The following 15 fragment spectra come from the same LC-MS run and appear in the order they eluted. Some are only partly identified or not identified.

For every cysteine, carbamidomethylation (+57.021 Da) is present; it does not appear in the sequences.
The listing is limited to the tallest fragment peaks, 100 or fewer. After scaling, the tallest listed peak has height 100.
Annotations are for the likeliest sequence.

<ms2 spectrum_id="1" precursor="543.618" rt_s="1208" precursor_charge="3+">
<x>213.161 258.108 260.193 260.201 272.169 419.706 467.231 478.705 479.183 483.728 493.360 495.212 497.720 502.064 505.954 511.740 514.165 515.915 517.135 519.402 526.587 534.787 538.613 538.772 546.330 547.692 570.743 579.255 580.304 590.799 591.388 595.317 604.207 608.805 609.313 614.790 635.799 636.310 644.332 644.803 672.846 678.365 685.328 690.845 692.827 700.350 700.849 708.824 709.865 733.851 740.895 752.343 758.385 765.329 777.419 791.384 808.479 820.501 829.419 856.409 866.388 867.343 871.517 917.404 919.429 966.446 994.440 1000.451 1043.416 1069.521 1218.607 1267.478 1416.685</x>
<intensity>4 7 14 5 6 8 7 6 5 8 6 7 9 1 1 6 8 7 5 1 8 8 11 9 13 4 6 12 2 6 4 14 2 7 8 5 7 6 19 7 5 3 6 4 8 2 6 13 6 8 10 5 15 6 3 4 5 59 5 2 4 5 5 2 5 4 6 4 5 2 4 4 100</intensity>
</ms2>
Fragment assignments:
* 260.193 = y2 +LK
* 580.304 = y10^2
* 608.805 = y11^2 +G
* 644.332 = y12^2 +A
* 1416.685 = y13 +E
* 758.385 = y14^2 +V
* 213.161 = b2 +LV
* 1069.521 = b11
* 685.328 = b13^2 +HY
* 258.108 = int. EAG
Possible sequences:
- LVEAGAGGREEHYLK: 0.99
Theoretical neutral mass: 1627.8318 Da
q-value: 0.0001
Residues whose order the peaks leave open: A6-E11, H12-Y13, L14-K15

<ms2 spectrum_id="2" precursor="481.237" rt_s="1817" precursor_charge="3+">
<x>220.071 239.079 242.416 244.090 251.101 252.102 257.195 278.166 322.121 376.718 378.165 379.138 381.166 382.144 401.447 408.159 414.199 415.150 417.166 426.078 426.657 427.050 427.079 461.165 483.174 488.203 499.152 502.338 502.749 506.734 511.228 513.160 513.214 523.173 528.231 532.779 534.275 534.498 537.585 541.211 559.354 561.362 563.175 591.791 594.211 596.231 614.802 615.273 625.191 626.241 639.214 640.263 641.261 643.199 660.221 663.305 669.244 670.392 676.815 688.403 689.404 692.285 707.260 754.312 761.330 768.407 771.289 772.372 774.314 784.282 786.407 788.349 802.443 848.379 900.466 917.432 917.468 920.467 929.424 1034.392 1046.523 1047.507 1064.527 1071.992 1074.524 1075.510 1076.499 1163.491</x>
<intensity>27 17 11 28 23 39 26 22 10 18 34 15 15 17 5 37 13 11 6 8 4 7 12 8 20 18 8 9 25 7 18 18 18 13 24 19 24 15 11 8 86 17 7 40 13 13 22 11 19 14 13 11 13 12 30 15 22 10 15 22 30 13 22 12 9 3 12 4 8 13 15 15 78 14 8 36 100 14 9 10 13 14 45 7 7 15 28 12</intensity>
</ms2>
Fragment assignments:
* 502.338 = y4
* 559.354 = y5 +G
* 688.403 = y6 +E
* 802.443 = y7 +N
* 917.468 = y8 +D
* 1064.527 = y9 +F
* 532.779 = y9^2
* 378.165 = b3 +VDY
* 640.263 = b5 +FD
* 754.312 = b6 +N
* 257.195 = y2-H2O
* 670.392 = y6-H2O
* 1046.523 = y9-H2O
* 1047.507 = y9-NH3
* 663.305 = y11-NH3^2
* 414.199 = int. EGNI
Possible sequences:
- VDYFDNEGNIKK: 0.99
Theoretical neutral mass: 1440.6885 Da
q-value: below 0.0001
Residues whose order the peaks leave open: V1-Y3, N9-K12

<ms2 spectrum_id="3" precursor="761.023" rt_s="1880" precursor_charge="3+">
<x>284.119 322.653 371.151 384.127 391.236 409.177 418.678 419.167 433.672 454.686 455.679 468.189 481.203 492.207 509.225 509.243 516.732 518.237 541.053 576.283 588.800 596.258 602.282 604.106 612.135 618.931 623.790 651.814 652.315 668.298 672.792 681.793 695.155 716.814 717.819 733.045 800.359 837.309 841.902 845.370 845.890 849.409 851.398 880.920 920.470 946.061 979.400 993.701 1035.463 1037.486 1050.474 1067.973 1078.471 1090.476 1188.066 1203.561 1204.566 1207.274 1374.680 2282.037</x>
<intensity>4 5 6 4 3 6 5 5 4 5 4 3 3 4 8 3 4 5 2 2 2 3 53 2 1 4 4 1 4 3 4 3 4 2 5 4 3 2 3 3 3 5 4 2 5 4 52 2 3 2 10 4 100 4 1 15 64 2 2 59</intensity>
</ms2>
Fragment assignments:
* 391.236 = y3 +PFK
* 849.409 = y7
* 1035.463 = y9 +DA
* 518.237 = y9^2
* 1203.561 = y11 +PA
* 602.282 = y11^2
* 651.814 = y12^2 +V
* 841.902 = y16^2
* 384.127 = b3 +MDH
* 419.167 = b7^2
* 454.686 = b8^2 +A
* 979.400 = b9 +A
* 1078.471 = b10 +V
* 623.790 = b12^2 +PA
* 716.814 = b14^2 +DA
* 845.370 = b16^2 +QE
* 1067.973 = b20^2
* 509.243 = y9-H2O^2
* 481.203 = b9-H2O^2
* 672.792 = b13-NH3^2
* 1050.474 = a10
Possible sequences:
- MDHSQHTAAVPADAQENSPFK: 0.90
Theoretical neutral mass: 2280.0229 Da
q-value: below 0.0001
Residues whose order the peaks leave open: M1-H3, S4-Q5, H6-T7, P11-A12, D13-A14, Q15-E16, N17-S18, P19-F20

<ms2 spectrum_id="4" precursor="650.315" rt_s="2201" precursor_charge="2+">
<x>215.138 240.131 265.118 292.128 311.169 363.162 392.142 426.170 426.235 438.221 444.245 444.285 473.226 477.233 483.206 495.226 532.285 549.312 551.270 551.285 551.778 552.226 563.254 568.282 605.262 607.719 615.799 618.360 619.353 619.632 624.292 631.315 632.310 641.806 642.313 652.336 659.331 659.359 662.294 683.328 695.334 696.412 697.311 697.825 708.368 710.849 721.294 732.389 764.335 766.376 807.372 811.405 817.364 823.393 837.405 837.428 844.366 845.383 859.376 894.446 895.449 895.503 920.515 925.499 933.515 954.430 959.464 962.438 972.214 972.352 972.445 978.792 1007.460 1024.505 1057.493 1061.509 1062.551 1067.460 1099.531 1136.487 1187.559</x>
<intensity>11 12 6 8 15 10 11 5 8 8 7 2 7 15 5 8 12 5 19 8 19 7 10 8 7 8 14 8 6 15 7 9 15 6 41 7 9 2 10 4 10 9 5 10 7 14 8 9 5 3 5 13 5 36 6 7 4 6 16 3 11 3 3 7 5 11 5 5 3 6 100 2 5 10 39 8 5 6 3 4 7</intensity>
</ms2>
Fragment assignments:
* 624.292 = y5
* 695.334 = y6 +A
* 766.376 = y7 +A
* 894.446 = y9 +AG
* 1057.493 = y10 +Y
* 477.233 = b4
* 823.393 = b8
* 1007.460 = b10-NH3
* 1136.487 = b11-NH3
* 215.138 = a2
* 641.806 = precursor-NH3^2
Possible sequences:
- IEYAGAAFNSEK: 0.99
Theoretical neutral mass: 1298.6143 Da
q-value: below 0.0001
Residues whose order the peaks leave open: I1-E2, N9-K12

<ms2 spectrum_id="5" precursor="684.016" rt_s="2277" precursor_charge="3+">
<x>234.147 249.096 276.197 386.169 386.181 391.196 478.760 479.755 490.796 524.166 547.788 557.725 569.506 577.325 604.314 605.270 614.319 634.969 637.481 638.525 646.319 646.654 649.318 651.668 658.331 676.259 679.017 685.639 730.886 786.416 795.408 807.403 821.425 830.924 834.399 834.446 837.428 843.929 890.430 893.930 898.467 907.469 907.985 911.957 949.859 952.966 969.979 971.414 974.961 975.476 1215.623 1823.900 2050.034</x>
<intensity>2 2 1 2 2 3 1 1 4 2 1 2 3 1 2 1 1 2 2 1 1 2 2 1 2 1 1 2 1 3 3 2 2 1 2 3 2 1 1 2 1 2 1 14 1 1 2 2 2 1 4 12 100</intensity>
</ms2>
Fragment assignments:
* 234.147 = y2 +SK
* 604.314 = y5 +PWS
* 911.957 = y15^2
* 646.319 = y16^3 +N
* 391.196 = b3 +LNY
* 834.399 = b7
* 478.760 = y8-H2O^2
* 821.425 = y14-H2O^2
* 2050.034 = precursor
* 646.654 = y16^3 M+1
Possible sequences:
- LNYAEKDLEQNKPWSSK: 0.90
Theoretical neutral mass: 2049.0167 Da
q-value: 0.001
Residues whose order the peaks leave open: A4-D7, L8-K12, P13-S15, S16-K17

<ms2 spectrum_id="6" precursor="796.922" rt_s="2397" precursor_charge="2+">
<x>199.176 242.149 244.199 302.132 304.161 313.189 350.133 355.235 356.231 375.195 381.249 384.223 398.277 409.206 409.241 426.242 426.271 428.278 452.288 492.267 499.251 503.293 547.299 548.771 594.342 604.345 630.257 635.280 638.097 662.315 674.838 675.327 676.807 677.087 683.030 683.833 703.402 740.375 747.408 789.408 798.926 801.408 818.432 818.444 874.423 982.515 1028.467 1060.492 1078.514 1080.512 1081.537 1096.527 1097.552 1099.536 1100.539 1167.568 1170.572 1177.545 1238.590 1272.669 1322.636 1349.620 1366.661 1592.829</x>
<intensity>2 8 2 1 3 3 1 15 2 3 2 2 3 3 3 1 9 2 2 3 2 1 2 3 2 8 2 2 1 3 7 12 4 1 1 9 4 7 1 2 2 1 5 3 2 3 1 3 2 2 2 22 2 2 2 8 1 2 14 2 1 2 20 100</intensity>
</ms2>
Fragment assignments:
* 304.161 = y2 +ER
* 375.195 = y3 +A
* 503.293 = y4 +K
* 604.345 = y5 +T
* 703.402 = y6 +V
* 818.432 = y7 +D
* 1096.527 = y9 +DY
* 548.771 = y9^2
* 1167.568 = y10 +A
* 1238.590 = y11 +A
* 1366.661 = y12 +Q
* 683.833 = y12^2
* 740.375 = y13^2 +L
* 355.235 = b3 +LLQ
* 426.271 = b4 +A
* 801.408 = y7-NH3
* 1078.514 = y9-H2O
* 1349.620 = y12-NH3
* 675.327 = y12-NH3^2
* 409.241 = b4-NH3
* 398.277 = a4
* 1592.829 = precursor
* 242.149 = int. LQ
* 313.189 = int. LQA
* 350.133 = int. ADY
* 384.223 = int. LQAA
Possible sequences:
- LLQAADYDVTKAER: 0.99
Theoretical neutral mass: 1591.8206 Da
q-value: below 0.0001
Residues whose order the peaks leave open: D6-Y7, E13-R14

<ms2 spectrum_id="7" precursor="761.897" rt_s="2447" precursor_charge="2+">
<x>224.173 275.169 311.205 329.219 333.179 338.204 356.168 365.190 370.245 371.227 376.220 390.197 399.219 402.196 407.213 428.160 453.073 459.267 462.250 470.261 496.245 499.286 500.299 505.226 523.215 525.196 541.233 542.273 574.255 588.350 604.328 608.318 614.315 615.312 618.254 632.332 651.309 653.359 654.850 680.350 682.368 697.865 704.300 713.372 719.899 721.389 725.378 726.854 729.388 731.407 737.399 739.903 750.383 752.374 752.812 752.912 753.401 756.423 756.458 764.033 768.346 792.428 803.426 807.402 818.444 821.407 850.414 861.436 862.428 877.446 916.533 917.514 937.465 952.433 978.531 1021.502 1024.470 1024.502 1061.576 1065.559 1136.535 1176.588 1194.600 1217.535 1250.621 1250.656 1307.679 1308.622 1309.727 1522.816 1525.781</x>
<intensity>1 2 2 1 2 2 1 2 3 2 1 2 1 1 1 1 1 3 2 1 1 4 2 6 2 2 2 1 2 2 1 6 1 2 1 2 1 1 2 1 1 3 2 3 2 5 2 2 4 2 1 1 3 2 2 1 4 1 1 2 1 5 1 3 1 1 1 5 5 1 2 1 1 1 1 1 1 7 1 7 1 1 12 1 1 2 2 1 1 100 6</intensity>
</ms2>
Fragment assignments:
* 333.179 = y3 +DAK
* 390.197 = y4 +G
* 505.226 = y5 +D
* 861.436 = y9
* 1024.502 = y10 +Y
* 697.865 = y13^2 +KLE
* 370.245 = b4
* 499.286 = b5 +E
Possible sequences:
- GAKLEYSGLVDGDAK: 0.90
Theoretical neutral mass: 1521.7675 Da
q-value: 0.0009
Residues whose order the peaks leave open: G1-A2, K3-L4, S7-V10, D13-K15
Probably mixed in: SKLESSVAITTMGAK (2+, m/z 761.91): b3 329.219, y7 721.389, y8 792.428, y10 978.531, y11 1065.559, y12 1194.600

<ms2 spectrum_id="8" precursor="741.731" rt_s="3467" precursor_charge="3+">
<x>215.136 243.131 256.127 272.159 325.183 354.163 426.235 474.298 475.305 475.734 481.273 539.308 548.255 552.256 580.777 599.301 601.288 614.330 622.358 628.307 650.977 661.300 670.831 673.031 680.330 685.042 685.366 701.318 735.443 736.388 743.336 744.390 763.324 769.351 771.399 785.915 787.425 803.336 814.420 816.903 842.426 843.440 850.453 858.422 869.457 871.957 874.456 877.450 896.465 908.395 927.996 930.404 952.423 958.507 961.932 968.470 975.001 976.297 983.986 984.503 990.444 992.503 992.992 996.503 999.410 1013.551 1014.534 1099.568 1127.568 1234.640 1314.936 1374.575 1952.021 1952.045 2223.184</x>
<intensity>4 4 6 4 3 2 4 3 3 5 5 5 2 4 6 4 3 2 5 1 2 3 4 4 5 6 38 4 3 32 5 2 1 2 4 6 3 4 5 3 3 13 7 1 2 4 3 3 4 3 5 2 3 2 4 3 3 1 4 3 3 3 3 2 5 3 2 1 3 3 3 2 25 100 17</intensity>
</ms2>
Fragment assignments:
* 474.298 = y4
* 736.388 = y16^2
* 785.915 = y17^2 +V
* 927.996 = y20^2 +GLN
* 1952.021 = y21 +P
* 272.159 = b3 +GLT
* 426.235 = b5 +PG
* 539.308 = b6 +L
* 896.465 = b10
* 2223.184 = precursor
Possible sequences:
- GLTPGLNVSGGSGRPGVGADVSIR: 0.90
Theoretical neutral mass: 2222.1767 Da
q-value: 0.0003
Residues whose order the peaks leave open: G1-T3, S9-G10, G11-D20, V21-R24

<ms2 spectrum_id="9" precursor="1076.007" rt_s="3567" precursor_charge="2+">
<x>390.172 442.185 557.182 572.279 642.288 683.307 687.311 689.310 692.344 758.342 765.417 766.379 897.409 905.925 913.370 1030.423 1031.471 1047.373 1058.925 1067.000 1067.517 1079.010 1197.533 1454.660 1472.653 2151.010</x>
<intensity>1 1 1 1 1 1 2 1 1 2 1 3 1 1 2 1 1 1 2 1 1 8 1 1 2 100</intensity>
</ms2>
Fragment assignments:
* 766.379 = y7
* 897.409 = y8 +M
* 1197.533 = y11 +QTA
* 572.279 = b5
* 687.311 = b6 +D
* 758.342 = b7 +A
* 1472.653 = b14
* 1454.660 = b14-H2O
* 1067.000 = precursor-H2O^2
* 2151.010 = precursor
Possible sequences:
- MPITEDAPVQTAMSPYGNTK: 0.90
Theoretical neutral mass: 2150.0024 Da
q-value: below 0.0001
Residues whose order the peaks leave open: M1-E5, P8-V9, Q10-A12, P15-K20

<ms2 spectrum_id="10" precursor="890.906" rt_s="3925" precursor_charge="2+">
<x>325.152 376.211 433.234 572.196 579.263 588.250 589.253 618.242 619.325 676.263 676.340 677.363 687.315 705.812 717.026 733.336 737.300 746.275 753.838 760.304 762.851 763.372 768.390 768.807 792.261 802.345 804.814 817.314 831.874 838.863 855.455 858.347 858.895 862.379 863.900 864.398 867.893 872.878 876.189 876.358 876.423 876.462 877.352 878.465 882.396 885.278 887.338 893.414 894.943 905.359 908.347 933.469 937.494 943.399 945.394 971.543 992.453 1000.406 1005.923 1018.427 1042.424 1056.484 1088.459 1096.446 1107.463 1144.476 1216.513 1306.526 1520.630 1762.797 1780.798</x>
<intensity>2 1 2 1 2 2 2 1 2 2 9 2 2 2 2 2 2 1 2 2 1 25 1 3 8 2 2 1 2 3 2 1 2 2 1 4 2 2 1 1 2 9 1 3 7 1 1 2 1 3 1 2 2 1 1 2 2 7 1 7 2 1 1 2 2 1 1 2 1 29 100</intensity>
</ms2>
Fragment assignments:
* 933.469 = y6
* 733.336 = b6
* 882.396 = precursor-NH3^2
* 1780.798 = precursor
Possible sequences:
- NYNNNLDREYYFR: 0.60

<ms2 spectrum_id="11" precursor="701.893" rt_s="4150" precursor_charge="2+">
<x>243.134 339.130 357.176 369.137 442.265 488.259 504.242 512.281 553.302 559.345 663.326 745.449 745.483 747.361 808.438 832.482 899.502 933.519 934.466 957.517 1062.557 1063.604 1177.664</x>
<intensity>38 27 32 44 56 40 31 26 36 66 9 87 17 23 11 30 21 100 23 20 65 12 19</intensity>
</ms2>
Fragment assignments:
* 559.345 = y5
* 745.449 = y7 +SV
* 832.482 = y8 +S
* 933.519 = y9 +T
* 1062.557 = y10 +E
* 957.517 = b10
* 553.302 = b6-H2O
* 243.134 = int. IE
Possible sequences:
- GGLIETSSVIEGLK: 0.90
Theoretical neutral mass: 1401.7715 Da
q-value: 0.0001
Residues whose order the peaks leave open: G1-I4, S8-V9, E11-K14

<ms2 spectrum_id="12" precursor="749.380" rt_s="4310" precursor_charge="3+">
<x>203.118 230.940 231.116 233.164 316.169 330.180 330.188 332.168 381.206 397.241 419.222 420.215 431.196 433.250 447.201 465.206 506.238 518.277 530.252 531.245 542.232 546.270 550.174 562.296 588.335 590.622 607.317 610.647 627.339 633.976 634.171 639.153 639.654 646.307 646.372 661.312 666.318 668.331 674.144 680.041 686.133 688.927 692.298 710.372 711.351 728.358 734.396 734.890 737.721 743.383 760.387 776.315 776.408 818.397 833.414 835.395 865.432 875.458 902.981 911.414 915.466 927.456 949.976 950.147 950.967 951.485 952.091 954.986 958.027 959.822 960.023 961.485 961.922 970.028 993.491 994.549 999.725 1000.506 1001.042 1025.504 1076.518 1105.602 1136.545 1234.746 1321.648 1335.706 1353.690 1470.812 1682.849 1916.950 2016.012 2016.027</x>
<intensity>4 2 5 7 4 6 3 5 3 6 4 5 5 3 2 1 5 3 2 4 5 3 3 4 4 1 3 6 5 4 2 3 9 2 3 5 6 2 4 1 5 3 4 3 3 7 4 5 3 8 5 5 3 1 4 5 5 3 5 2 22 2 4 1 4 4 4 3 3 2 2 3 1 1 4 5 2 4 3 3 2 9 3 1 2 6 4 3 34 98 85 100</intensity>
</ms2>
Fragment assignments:
* 381.206 = y3 +FSK
* 607.317 = y5 +PE
* 1105.602 = y9
* 1353.690 = y11 +TF
* 734.396 = y12^2 +N
* 1682.849 = y14 +NT
* 915.466 = y15^2 +F
* 1916.950 = y16 +S
* 639.654 = y16^3
* 2016.012 = y17 +V
* 231.116 = b2 +MV
* 330.188 = b3 +V
* 1335.706 = y11-H2O
* 776.408 = y13-NH3^2
* 833.414 = y14-NH3^2
* 949.976 = y16-H2O^2
* 546.270 = b5-H2O
* 661.312 = b6-NH3
* 203.118 = a2
* 743.383 = precursor-H2O^3
Possible sequences:
- MVVSFNTNTFITQRPEFSK: 0.99
Theoretical neutral mass: 2245.1201 Da
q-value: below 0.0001
Residues whose order the peaks leave open: M1-V2, N6-T7, T9-F10, I11-R14, P15-E16, F17-K19

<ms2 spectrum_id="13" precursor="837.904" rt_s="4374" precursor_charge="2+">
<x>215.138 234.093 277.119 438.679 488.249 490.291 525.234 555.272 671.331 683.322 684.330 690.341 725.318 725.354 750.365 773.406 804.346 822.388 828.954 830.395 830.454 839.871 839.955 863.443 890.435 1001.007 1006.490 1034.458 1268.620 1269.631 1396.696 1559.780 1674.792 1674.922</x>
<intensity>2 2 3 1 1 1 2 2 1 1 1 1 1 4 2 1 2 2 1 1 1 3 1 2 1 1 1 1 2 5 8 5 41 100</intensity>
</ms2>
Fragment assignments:
* 490.291 = y4
* 750.365 = y6 +ME
* 863.443 = y7 +L
* 1268.620 = y10 +FEE
* 1396.696 = y11 +K
* 1559.780 = y12 +Y
* 488.249 = y8-NH3^2
* 690.341 = y11-NH3^2
* 1674.792 = precursor
Possible sequences:
- DYKFEELMEITEK: 0.90
Theoretical neutral mass: 1673.7858 Da
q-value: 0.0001
Residues whose order the peaks leave open: F4-E6, M8-E9, I10-K13

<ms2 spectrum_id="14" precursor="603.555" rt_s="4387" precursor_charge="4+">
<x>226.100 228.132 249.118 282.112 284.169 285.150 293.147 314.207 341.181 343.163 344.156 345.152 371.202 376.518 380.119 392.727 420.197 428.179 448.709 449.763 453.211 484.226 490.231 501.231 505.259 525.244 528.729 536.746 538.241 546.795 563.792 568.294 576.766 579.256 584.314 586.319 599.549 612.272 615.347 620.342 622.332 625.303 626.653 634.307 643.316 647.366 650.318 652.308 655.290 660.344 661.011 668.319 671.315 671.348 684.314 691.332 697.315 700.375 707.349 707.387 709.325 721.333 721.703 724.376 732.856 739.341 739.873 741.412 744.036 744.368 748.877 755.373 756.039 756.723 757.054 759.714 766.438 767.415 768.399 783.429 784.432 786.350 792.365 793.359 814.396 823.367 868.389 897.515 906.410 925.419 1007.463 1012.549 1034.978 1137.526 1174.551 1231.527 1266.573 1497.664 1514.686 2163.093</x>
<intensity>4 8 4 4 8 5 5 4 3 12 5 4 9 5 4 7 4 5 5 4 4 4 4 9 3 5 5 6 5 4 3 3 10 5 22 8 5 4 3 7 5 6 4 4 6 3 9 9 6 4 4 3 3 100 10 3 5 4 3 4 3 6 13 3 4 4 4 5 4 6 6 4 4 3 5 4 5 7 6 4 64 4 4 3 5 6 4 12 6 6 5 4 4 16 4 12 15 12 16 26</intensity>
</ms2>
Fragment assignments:
* 284.169 = y2 +HK
* 371.202 = y3 +S
* 584.314 = y5 +NV
* 671.348 = y6 +S
* 784.432 = y7 +L
* 897.515 = y8 +L
* 1012.549 = y9 +D
* 563.792 = y10^2 +N
* 620.342 = y11^2 +L
* 2163.093 = y20
* 721.703 = y20^3
* 755.373 = y21^3 +T
* 786.350 = b7
* 643.316 = b12^2
* 1514.686 = b14 +ND
* 814.396 = b15^2 +L
* 767.415 = y7-NH3
* 345.152 = b3-H2O
* 655.290 = b6-NH3
* 634.307 = b12-H2O^2
* 691.332 = b13-H2O^2
* 1497.664 = b14-NH3
* 228.132 = int. NL
* 314.207 = int. LLS
* 343.163 = int. NLD
Possible sequences:
- FTNATHNLDGTLNDLLSNVSHK: 0.99
Theoretical neutral mass: 2410.1877 Da
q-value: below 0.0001
Residues whose order the peaks leave open: N3-N7, L8-T11, N18-V19, H21-K22

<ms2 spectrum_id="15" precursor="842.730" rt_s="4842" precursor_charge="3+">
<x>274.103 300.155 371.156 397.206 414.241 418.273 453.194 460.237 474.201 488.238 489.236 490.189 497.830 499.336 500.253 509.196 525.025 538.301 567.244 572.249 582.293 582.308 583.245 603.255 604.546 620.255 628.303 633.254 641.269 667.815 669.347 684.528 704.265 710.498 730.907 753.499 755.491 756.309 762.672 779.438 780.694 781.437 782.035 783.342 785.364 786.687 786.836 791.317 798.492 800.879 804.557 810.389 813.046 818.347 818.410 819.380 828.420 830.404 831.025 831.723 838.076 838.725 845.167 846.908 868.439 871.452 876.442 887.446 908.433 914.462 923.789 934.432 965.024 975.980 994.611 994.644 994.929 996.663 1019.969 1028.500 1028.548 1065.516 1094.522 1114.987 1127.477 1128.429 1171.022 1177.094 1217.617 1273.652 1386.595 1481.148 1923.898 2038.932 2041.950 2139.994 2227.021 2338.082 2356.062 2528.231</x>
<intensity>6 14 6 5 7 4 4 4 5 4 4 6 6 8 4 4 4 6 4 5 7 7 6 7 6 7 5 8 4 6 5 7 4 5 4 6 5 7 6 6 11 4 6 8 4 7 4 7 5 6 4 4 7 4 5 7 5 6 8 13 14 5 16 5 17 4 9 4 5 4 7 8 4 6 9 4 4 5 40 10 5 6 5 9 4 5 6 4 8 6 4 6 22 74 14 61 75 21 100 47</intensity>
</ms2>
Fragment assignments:
* 538.301 = y4
* 582.293 = y9^2
* 868.439 = y14^2
* 1923.898 = y16 +GM
* 2038.932 = y17 +D
* 1019.969 = y17^2
* 2139.994 = y18 +T
* 2227.021 = y19 +S
* 2356.062 = y20 +E
* 300.155 = b3 +AVE
* 488.238 = b5 +ST
* 603.255 = b6 +D
* 791.317 = b8 +GM
* 994.929 = b18^2
* 2338.082 = y20-H2O
* 460.237 = a5
* 274.103 = int. TDG
* 489.236 = int. LPYD
Possible sequences:
- AVESTDGMTADWVHLPYDFLMK: 0.90
Theoretical neutral mass: 2525.1607 Da
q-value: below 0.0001
Residues whose order the peaks leave open: A1-V2, G7-M8, T9-V13, H14-D18, F19-K22

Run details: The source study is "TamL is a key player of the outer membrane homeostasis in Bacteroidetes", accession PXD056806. The sample originates from Flavobacterium johnsoniae. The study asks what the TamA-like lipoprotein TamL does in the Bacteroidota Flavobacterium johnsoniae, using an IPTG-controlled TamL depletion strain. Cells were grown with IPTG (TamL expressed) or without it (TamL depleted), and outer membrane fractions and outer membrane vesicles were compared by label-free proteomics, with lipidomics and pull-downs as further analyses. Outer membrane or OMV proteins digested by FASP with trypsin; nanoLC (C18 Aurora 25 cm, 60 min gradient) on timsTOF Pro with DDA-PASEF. Experimental condition: medium: CYE medium. The enzyme used for digestion was trypsin. The measurements were made on timsTOF Pro.